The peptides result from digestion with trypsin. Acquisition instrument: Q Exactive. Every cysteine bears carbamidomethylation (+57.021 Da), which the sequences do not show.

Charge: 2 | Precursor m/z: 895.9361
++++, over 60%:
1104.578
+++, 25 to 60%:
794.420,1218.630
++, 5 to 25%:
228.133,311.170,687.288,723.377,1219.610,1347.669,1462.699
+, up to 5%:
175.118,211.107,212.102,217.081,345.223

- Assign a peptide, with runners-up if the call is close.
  {"LNTDENPNVASQYGIR": "high, 99%"}

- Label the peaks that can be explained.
  175.118,y1
345.223,y3
723.377,y6
794.420,y7
1104.578,y10
1218.630,y11
1347.669,y12
1462.699,y13
228.133,b2
687.288,b6
211.107,b2-NH3
311.170,b3-H2O
212.102,NP internal
217.081,TD internal